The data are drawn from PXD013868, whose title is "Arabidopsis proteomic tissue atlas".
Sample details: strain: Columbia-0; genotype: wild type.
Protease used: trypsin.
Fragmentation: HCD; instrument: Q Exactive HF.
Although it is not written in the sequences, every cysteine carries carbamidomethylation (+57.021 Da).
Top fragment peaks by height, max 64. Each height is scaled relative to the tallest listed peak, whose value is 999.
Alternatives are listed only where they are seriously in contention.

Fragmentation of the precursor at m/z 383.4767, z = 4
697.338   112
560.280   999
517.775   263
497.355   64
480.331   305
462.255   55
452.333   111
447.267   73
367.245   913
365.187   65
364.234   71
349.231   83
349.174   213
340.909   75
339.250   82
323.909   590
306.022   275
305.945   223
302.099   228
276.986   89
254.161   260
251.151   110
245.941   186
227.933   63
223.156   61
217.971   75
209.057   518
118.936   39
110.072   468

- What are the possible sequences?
  RPLLQLLHPNSSR
Conf.: high, 99%

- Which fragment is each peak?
  110.072 -> Imm-H | 223.156 -> int LH-CO | 251.151 -> int LH | 254.161 -> b2 | 339.250 -> a3 | 349.174 -> y6++ | 349.231 -> b3-H2O | 364.234 -> int LLH | 367.245 -> b3 | 452.333 -> a4 | 462.255 -> y8++ | 480.331 -> b4 | 517.775 -> y9-NH3++ | 560.280 -> y5 | 697.338 -> y6

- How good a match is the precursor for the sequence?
  m/z (calc) = 383.4770; error = -0.9 ppm.

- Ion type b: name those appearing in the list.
  b2, b3 and b4.

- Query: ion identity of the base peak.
  Identity of m/z 560.280: y5 - the last 5 residues (PNSSR), charge 1+.

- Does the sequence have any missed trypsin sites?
  None.